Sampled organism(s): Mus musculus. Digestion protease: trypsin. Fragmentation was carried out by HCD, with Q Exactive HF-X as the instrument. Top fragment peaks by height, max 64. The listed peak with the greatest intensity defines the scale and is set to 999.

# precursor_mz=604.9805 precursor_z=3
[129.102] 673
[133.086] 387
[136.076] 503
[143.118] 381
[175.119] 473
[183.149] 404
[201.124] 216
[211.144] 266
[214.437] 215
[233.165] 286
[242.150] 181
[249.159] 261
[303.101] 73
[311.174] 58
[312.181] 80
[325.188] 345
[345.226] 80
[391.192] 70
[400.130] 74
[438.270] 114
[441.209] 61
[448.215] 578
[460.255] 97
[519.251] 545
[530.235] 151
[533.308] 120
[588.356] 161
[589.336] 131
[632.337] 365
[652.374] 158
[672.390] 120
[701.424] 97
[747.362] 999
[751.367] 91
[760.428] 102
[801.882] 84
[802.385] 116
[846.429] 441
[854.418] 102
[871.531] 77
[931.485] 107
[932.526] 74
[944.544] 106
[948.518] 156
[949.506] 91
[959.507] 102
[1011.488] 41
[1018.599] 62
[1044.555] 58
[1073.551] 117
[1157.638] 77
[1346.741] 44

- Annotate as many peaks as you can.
  * 175.119 = y1 +R
* 391.192 = y3 +SE
* 448.215 = y4 +G
* 519.251 = y5 +A
* 632.337 = y6 +L
* 747.362 = y7 +D
* 846.429 = y8 +V
* 959.507 = y9 +L
* 1073.551 = y10 +N
* 530.235 = b6
* 854.418 = b9 +PLN
* 143.118 = a2
* 183.149 = int PL-28
* 211.144 = int PL
* 242.150 = int LQ
* 325.188 = int PLN
* 438.270 = int PLNL

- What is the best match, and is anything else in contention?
  1. GLQCGAPLNLVDLAGSER - very high, 99%

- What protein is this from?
  Kinesin-like protein KIFC1 (Kifc1, Q9QWT9), residues 555 to 572; it is shared, with other genes numbering 1.

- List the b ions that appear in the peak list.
  b6 and b9.

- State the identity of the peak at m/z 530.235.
  It is b6 at m/z 530.235: the first 6 residues (GLQCGA), charge 1+.